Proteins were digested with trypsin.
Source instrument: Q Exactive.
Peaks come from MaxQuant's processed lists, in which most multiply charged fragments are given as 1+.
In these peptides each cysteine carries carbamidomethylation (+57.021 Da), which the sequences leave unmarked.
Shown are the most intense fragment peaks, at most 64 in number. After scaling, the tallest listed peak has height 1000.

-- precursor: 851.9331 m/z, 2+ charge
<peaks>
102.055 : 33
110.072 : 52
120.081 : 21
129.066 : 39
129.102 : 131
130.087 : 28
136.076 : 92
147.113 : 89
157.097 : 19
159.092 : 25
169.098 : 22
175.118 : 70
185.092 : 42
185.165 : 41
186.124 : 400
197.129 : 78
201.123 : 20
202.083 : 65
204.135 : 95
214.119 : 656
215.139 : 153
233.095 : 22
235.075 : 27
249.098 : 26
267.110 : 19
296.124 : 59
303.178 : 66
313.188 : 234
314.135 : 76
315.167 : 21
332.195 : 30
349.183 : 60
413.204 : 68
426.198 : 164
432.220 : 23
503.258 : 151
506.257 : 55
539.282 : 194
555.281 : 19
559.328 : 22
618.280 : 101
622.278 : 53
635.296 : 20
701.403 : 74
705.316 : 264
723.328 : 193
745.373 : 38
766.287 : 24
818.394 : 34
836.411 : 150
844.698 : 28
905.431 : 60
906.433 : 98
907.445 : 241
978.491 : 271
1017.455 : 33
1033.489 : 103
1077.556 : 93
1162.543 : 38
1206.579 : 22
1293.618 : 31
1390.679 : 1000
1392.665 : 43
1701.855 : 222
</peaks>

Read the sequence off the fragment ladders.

With m/z 851.9331 and charge 2+, the precursor has a neutral mass of 1701.852 Da.

y-ion ladder, read starting at the C-terminus, from H2O plus a proton (19.018):
y1 175.118: +156.100 = R
y3 349.183: +174.065 = a mass that would fit S + S
y? 622.278: +273.095 = a gap that may be C(+57.02) + L/I, or S + W (this step gives no order)
y? 723.328: +101.050 = T
y? 836.411: +113.083 = L/I
y? 907.445: +71.034 = A
y? 978.491: +71.046 = A
y? 1077.556: +99.065 = V
y? 1206.579: +129.023 = E
y? 1293.618: +87.039 = S
y? 1390.679: +97.061 = P
The gap from the last y ion to the whole peptide (MH+) is 312.18, which corresponds to a stretch that the mass alone does not identify

b series, reading in from the N-terminus, initial value a proton (1.007):
b2 214.119: +213.112 = a gap that may be G + R, or N + V (this step gives no order)
b3 313.188: +99.069 = V

Result: [213.112]VPSEVAALT[273.095][174.065]R, incomplete where a mass is shown. Read L as L or I.

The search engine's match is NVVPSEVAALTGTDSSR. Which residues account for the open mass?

Gap 213.112 -> NV (213.111)
Gap 273.095 -> GTD (273.096)
Gap 174.065 -> SS (174.064)
The peptide's calculated mass is 1701.853 Da.

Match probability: 0.99
Interpreted peaks:
imm(E): 102.06
int(PS-CO): 157.10
y1+: 175.12
int(PS): 185.09
a2+: 186.12
int(VP): 197.13
b2+: 214.12
int(LT): 215.14
int(PSE-H2O): 296.12
b3+: 313.19
int(PSE): 314.14
y3+: 349.18
int(VPSE): 413.20
y11++: 539.28
int(PSEVAA): 555.28
y6+: 622.28
y7-H2O+: 705.32
y7+: 723.33
y15++: 745.37
y8-H2O+: 818.39
y8+: 836.41
y9+: 907.45
y10+: 978.49
y11+: 1077.56
y12+: 1206.58
y13+: 1293.62
y14+: 1390.68